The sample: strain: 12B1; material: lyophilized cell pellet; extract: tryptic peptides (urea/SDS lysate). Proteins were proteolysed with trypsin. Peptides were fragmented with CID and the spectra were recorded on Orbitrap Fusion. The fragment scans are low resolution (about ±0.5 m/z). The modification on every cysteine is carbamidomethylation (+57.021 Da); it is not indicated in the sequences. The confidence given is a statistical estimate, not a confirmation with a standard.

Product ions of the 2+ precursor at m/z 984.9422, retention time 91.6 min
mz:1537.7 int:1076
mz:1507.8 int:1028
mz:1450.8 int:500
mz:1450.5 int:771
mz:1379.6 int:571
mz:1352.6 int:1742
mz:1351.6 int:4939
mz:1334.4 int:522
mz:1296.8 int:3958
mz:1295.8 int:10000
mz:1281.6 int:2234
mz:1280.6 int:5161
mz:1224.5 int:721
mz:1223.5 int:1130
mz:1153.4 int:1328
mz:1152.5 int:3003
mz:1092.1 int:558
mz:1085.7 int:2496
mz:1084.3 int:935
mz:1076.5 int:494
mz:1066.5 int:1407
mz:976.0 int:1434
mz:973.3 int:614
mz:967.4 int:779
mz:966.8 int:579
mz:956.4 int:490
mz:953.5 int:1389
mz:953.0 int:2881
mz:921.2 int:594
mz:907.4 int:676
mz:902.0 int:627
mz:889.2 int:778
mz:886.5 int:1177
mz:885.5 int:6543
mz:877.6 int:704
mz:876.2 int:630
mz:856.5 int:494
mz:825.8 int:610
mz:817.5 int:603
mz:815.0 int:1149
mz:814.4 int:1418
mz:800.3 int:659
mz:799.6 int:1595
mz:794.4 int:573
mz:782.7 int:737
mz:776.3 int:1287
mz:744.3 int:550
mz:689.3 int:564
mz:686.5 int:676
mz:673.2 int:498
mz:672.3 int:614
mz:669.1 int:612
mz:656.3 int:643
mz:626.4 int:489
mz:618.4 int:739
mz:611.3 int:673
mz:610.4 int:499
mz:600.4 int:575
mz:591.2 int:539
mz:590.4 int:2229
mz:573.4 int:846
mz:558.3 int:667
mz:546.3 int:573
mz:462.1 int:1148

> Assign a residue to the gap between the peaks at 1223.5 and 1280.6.
It works out to 57.1, which fits glycine (G) (residue mass 57.0).

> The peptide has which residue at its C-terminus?
R (arginine).

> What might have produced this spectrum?
GNFISVAGACDTWGADATR [0.99]

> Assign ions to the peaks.
- 1280.6: y12
- 1351.6: y13
- 1152.5: y10
- 1281.6: y12 iso1
- 590.4: y6 or a6
- 1352.6: y13 iso1
- 799.6: b9-H2O
- 976.0: p-H2O^2+
- 1153.4: y10 iso1
- 776.3: y7
- 462.1: y4
- 1223.5: y11
- 1537.7: y15
- 1507.8: b15
- 573.4: y6-NH3
- 618.4: b6
- 1224.5: y11 iso1
- 877.6: y8
- 672.3: b7-NH3
- 817.5: b9
- 600.4: b6-H2O
- 1379.6: b13
- 689.3: b7
- 956.4: y18^2+

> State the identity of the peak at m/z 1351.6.
m/z 1351.6 = y13; the last 13 residues (AGACDTWGADATR), charge 1+.

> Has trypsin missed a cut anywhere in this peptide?
None present.

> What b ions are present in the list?
b6, b7, b9, b13 and b15.